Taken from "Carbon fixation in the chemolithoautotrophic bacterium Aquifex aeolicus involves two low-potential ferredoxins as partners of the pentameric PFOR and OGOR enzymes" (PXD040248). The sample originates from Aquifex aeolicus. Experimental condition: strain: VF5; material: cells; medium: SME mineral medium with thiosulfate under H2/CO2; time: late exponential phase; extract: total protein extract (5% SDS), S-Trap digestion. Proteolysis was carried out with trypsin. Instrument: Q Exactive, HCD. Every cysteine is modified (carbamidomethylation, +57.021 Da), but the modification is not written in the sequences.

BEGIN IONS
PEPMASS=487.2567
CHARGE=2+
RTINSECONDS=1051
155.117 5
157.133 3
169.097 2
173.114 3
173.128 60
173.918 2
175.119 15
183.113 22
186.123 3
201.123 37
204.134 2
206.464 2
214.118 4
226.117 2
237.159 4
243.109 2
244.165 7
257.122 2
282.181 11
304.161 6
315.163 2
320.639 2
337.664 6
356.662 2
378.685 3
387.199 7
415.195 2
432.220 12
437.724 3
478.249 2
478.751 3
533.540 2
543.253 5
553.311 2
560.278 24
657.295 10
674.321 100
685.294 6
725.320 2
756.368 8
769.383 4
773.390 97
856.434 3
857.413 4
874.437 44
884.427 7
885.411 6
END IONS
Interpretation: VTVNQQER
Posterior probability: 99%
Competing matches: n/a
Calculated mass: 972.4989 Da | Error: -0.0 ppm | Intensity explained: 88% | Cleavages seen: 7 of 7 | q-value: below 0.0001 | Organism: Aquifex aeolicus | Precursor neutral mass: 972.499 Da | Residues the ladder does not order: none
Fragment matches:
674.32 y5
773.39 y6
173.13 a2
874.44 y7
201.12 b2
560.28 y4
183.11 b2-H2O
175.12 y1
432.22 y3
282.18 b3-H2O
657.30 y5-NH3
756.37 y6-NH3
387.20 y6²⁺
304.16 y2
337.66 y5²⁺
543.25 y4-NH3
857.41 y7-NH3
214.12 internal VN
856.43 y7-H2O
186.12 internal VN-CO
378.69 y6-NH3²⁺
437.72 y7²⁺
257.12 internal QQ
243.11 internal NQ
478.25 precursor-H2O²⁺
415.20 y3-NH3